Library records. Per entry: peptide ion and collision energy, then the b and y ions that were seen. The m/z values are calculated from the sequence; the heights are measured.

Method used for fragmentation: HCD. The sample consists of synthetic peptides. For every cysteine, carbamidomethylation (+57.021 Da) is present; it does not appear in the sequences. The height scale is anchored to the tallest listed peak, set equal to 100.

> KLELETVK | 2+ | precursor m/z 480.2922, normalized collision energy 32
-----
Masse 147.113 Int. 46 <y_1+>
Masse 242.186 Int. 7 <b_2+>
Masse 246.181 Int. 16 <y_2+>
Masse 347.229 Int. 24 <y_3+>
Masse 357.705 Int. 1 <b_6++>
Masse 371.229 Int. 6 <b_3+>
Masse 476.271 Int. 12 <y_4+>
Masse 484.313 Int. 4 <b_4+>
Masse 589.356 Int. 26 <y_5+>
Masse 613.356 Int. 9 <b_5+>
Masse 714.403 Int. 16 <b_6+>
Masse 718.398 Int. 90 <y_6+>
Masse 813.472 Int. 14 <b_7+>
Masse 831.482 Int. 100 <y_7+>
-----

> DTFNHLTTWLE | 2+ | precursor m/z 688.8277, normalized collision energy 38
-----
Masse 148.060 Int. 100 <y_1+>
Masse 217.082 Int. 10 <b_2+>
Masse 261.145 Int. 69 <y_2+>
Masse 415.196 Int. 2 <b_7++>
Masse 478.193 Int. 7 <b_4+>
Masse 615.252 Int. 77 <b_5+>
Masse 728.336 Int. 67 <b_6+>
Masse 829.384 Int. 30 <b_7+>
Masse 930.432 Int. 24 <b_8+>
Masse 1116.511 Int. 5 <b_9+>
-----

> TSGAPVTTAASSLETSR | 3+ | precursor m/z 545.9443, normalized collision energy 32
-----
Masse 175.119 Int. 9 <y_1+>
Masse 189.087 Int. 48 <b_2+>
Masse 246.108 Int. 19 <b_3+>
Masse 262.151 Int. 9 <y_2+>
Masse 303.166 Int. 3 <y_5++>
Masse 317.146 Int. 17 <b_4+>
Masse 363.199 Int. 47 <y_3+>
Masse 390.198 Int. 4 <y_7++>
Masse 414.198 Int. 4 <b_5+>
Masse 492.241 Int. 81 <y_4+>
Masse 513.267 Int. 5 <b_6+>
Masse 605.325 Int. 46 <y_5+>
Masse 660.344 Int. 4 <y_13++>
Masse 692.357 Int. 69 <y_6+>
Masse 715.362 Int. 13 <b_8+>
Masse 779.389 Int. 100 <y_7+>
Masse 850.427 Int. 60 <y_8+>
Masse 921.464 Int. 49 <y_9+>
Masse 1022.511 Int. 6 <y_10+>
-----

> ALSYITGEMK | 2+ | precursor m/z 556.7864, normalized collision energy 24
-----
Masse 147.113 Int. 2 <y_1+>
Masse 185.128 Int. 41 <b_2+>
Masse 272.160 Int. 14 <b_3+>
Masse 278.153 Int. 5 <y_2+>
Masse 435.224 Int. 4 <b_4+>
Masse 464.217 Int. 9 <y_4+>
Masse 464.726 Int. 6 <y_8++>
Masse 521.268 Int. 3 <y_9++>
Masse 565.265 Int. 25 <y_5+>
Masse 678.349 Int. 33 <y_6+>
Masse 841.412 Int. 22 <y_7+>
Masse 928.444 Int. 100 <y_8+>
Masse 1041.529 Int. 2 <y_9+>
-----

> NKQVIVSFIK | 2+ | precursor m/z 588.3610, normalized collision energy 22
-----
Masse 243.145 Int. 57 <b_2+>
Masse 260.197 Int. 3 <y_2+>
Masse 371.204 Int. 30 <b_3+>
Masse 385.232 Int. 1 <b_7++>
Masse 407.265 Int. 4 <y_3+>
Masse 470.272 Int. 19 <b_4+>
Masse 494.297 Int. 19 <y_4+>
Masse 515.308 Int. 2 <b_9++>
Masse 531.340 Int. 23 <y_9++>
Masse 583.356 Int. 12 <b_5+>
Masse 593.366 Int. 18 <y_5+>
Masse 682.425 Int. 11 <b_6+>
Masse 706.450 Int. 33 <y_6+>
Masse 769.457 Int. 2 <b_7+>
Masse 805.518 Int. 53 <y_7+>
Masse 916.525 Int. 11 <b_8+>
Masse 933.577 Int. 100 <y_8+>
Masse 1029.609 Int. 11 <b_9+>
-----

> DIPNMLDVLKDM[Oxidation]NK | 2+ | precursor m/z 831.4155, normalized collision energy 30
-----
Masse 147.113 Int. 1 <y_1+>
Masse 229.118 Int. 3 <b_2+>
Masse 261.156 Int. 2 <y_2+>
Masse 326.171 Int. 1 <b_3+>
Masse 408.191 Int. 4 <y_3+>
Masse 440.214 Int. 1 <b_4+>
Masse 523.218 Int. 6 <y_4+>
Masse 546.292 Int. 1 <y_9++>
Masse 571.254 Int. 9 <b_5+>
Masse 611.812 Int. 2 <y_10++>
Masse 651.313 Int. 7 <y_5+>
Masse 668.834 Int. 4 <y_11++>
Masse 684.339 Int. 1 <b_6+>
Masse 717.360 Int. 100 <y_12++>
Masse 764.397 Int. 7 <y_6+>
Masse 773.902 Int. 3 <y_13++>
Masse 863.466 Int. 6 <y_7+>
Masse 898.434 Int. 1 <b_8+>
Masse 978.492 Int. 11 <y_8+>
Masse 1091.577 Int. 10 <y_9+>
Masse 1222.617 Int. 4 <y_10+>
Masse 1254.640 Int. 1 <b_11+>
Masse 1336.660 Int. 2 <y_11+>
Masse 1433.713 Int. 4 <y_12+>
-----

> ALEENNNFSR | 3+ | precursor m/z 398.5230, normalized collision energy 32
-----
Masse 175.119 Int. 64 <y_1+>
Masse 185.128 Int. 65 <b_2+>
Masse 262.151 Int. 71 <y_2+>
Masse 314.171 Int. 22 <b_3+>
Masse 409.219 Int. 100 <y_3+>
Masse 523.262 Int. 46 <y_4+>
Masse 751.348 Int. 15 <y_6+>
-----

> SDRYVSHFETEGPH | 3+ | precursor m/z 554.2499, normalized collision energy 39
-----
Masse 156.077 Int. 100 <y_1+>
Masse 203.066 Int. 5 <b_2+>
Masse 253.130 Int. 54 <y_2+>
Masse 310.151 Int. 57 <y_3+>
Masse 311.153 Int. 7 <b_5++>
Masse 354.669 Int. 2 <b_6++>
Masse 359.167 Int. 28 <b_3+>
Masse 423.199 Int. 48 <b_7++>
Masse 439.194 Int. 12 <y_4+>
Masse 477.209 Int. 9 <y_8++>
Masse 496.733 Int. 18 <b_8++>
Masse 520.725 Int. 1 <y_9++>
Masse 522.231 Int. 21 <b_4+>
Masse 540.241 Int. 29 <y_5+>
Masse 561.254 Int. 30 <b_9++>
Masse 611.778 Int. 10 <b_10++>
Masse 621.299 Int. 26 <b_5+>
Masse 669.284 Int. 21 <y_6+>
Masse 676.299 Int. 3 <b_11++>
Masse 704.810 Int. 8 <b_12++>
Masse 708.331 Int. 80 <b_6+>
Masse 753.336 Int. 1 <b_13++>
Masse 816.352 Int. 20 <y_7+>
Masse 845.390 Int. 37 <b_7+>
Masse 953.411 Int. 1 <y_8+>
Masse 992.458 Int. 3 <b_8+>
Masse 1040.443 Int. 1 <y_9+>
Masse 1121.501 Int. 2 <b_9+>
-----

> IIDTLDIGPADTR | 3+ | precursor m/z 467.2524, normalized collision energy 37
-----
Masse 175.119 Int. 33 <y_1+>
Masse 227.175 Int. 38 <b_2+>
Masse 276.167 Int. 16 <y_2+>
Masse 280.145 Int. 69 <y_5++>
Masse 342.202 Int. 37 <b_3+>
Masse 391.194 Int. 36 <y_3+>
Masse 443.250 Int. 34 <b_4+>
Masse 462.231 Int. 100 <y_4+>
Masse 559.283 Int. 65 <y_5+>
Masse 616.305 Int. 63 <y_6+>
Masse 671.361 Int. 15 <b_6+>
Masse 729.389 Int. 13 <y_7+>
Masse 844.416 Int. 11 <y_8+>
-----

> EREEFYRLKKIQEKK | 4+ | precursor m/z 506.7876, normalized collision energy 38
-----
Masse 147.113 Int. 58 <y_1+>
Masse 266.658 Int. 2 <y_4++>
Masse 275.208 Int. 46 <y_2+>
Masse 286.151 Int. 17 <b_2+>
Masse 323.200 Int. 8 <y_5++>
Masse 387.248 Int. 7 <y_6++>
Masse 404.250 Int. 15 <y_3+>
Masse 415.194 Int. 17 <b_3+>
Masse 451.295 Int. 2 <y_7++>
Masse 460.586 Int. 48 <b_10+++>
Masse 494.305 Int. 5 <y_11+++>
Masse 498.281 Int. 100 <b_11+++>
Masse 505.738 Int. 39 <b_7++>
Masse 507.837 Int. 4 <y_8++>
Masse 532.309 Int. 29 <y_4+>
Masse 540.967 Int. 13 <b_12+++>
Masse 544.236 Int. 52 <b_4+>
Masse 562.280 Int. 15 <b_8++>
Masse 580.333 Int. 3 <y_13+++>
Masse 583.981 Int. 27 <b_13+++>
Masse 626.328 Int. 93 <b_9++>
Masse 626.679 Int. 42 <b_14+++>
Masse 632.367 Int. 3 <y_14+++>
Masse 645.393 Int. 23 <y_5+>
Masse 667.419 Int. 3 <y_10++>
Masse 690.375 Int. 98 <b_10++>
Masse 691.305 Int. 9 <b_5+>
Masse 740.954 Int. 2 <y_11++>
Masse 746.917 Int. 12 <b_11++>
Masse 773.488 Int. 5 <y_6+>
Masse 810.946 Int. 17 <b_12++>
Masse 854.368 Int. 5 <b_6+>
Masse 875.468 Int. 21 <b_13++>
-----

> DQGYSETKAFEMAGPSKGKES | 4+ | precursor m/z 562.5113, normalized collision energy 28
-----
Masse 106.050 Int. 24 <y_1+>
Masse 244.093 Int. 30 <b_2+>
Masse 301.114 Int. 7 <b_3+>
Masse 366.698 Int. 4 <y_7++>
Masse 395.209 Int. 8 <y_8++>
Masse 430.727 Int. 7 <y_9++>
Masse 489.582 Int. 4 <y_14+++>
Masse 496.247 Int. 8 <y_10++>
Masse 523.264 Int. 11 <y_15+++>
Masse 548.304 Int. 6 <y_5+>
Masse 560.769 Int. 5 <y_11++>
Masse 566.279 Int. 7 <y_16+++>
Masse 595.289 Int. 36 <y_17+++>
Masse 634.303 Int. 6 <y_12++>
Masse 649.644 Int. 10 <y_18+++>
Masse 668.651 Int. 100 <y_19+++>
Masse 669.822 Int. 6 <y_13++>
Masse 732.389 Int. 10 <y_7+>
Masse 733.869 Int. 3 <y_14++>
Masse 784.393 Int. 3 <y_15++>
Masse 789.410 Int. 10 <y_8+>
Masse 860.447 Int. 6 <y_9+>
Masse 892.430 Int. 6 <y_17++>
-----

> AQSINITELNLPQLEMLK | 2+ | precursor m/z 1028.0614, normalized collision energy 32
-----
Masse 147.113 Int. 24 <y_1+>
Masse 200.103 Int. 26 <b_2+>
Masse 260.197 Int. 19 <y_2+>
Masse 287.135 Int. 19 <b_3+>
Masse 520.280 Int. 12 <y_4+>
Masse 627.346 Int. 13 <b_6+>
Masse 633.364 Int. 15 <y_5+>
Masse 858.475 Int. 100 <y_7+>
Masse 971.559 Int. 24 <y_8+>
Masse 1085.602 Int. 30 <y_9+>
Masse 1198.686 Int. 16 <y_10+>
Masse 1327.729 Int. 23 <y_11+>
Masse 1428.777 Int. 31 <y_12+>
Masse 1541.861 Int. 15 <y_13+>
Masse 1655.904 Int. 19 <y_14+>
-----